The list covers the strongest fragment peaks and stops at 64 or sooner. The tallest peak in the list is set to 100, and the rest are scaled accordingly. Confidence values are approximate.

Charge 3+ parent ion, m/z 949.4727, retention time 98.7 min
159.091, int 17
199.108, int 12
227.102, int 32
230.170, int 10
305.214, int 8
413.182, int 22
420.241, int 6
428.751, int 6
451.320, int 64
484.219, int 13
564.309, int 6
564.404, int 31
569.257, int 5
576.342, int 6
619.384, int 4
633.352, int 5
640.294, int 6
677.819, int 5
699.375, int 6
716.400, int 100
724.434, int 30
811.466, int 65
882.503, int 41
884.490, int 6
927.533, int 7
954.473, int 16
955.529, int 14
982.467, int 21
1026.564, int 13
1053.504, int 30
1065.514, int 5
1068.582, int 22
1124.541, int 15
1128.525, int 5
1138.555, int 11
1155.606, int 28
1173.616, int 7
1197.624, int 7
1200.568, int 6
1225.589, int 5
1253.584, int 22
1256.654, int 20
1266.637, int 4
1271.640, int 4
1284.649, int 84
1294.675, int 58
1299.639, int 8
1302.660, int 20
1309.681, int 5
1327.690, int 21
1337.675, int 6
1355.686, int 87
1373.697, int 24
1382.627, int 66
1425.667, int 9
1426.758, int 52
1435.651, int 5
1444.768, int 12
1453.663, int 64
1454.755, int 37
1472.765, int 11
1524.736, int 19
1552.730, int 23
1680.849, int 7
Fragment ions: imm. W (159.091), internal-PE-CO (199.108), internal-PE (227.102), tag ion (305.214), internal-PEW (413.182), b1 (420.241), y1 (451.320), internal-PEWA (484.219), y2 (564.404), internal-PAAAEE (569.257), b2 (576.342), a3 (619.384), b4-H3PO4 (716.400), y3 (724.434), y4 (811.466), y5 (882.503), b6-H3PO4 (884.490), a6 (954.473), b7-H3PO4 (955.529), b6 (982.467), b8-H3PO4 (1026.564), b7 (1053.504), y6 (1068.582), b8 (1124.541), b9-H3PO4 (1155.606), y7 (1197.624), a9 (1225.589), b9 (1253.584), b10-H3PO4 (1284.649), y8 (1294.675), b11-H3PO4 (1355.686), b10 (1382.627), a11 (1425.667), b11-H2O (1435.651), b11 (1453.663), b12-H3PO4 (1454.755), a12 (1524.736), b12 (1552.730), b14-H3PO4 (1680.849)
Putative peptide: [TMTpro]-DRAS[Phospho]PAAAEEAVPEWASC[Carbamidomethyl]LK[TMTpro]
Reliability: 99%
PTMs: a TMTpro tag on the N-terminus, phosphorylation on S4, carbamidomethylation on C18 and a TMTpro tag on K20 | Error: -0.1 ppm | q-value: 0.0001 | Source protein: Synaptopodin (Synpo, Q8CC35) | Measured neutral mass: 2845.396 Da

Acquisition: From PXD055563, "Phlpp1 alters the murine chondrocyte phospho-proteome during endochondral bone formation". Species of origin: Mus musculus. Sample details: material: chondrocytes; extract: phosphopeptide enriched (Fe-NTA); fraction: 05. Protease: trypsin. Instrument | Orbitrap Fusion Lumos.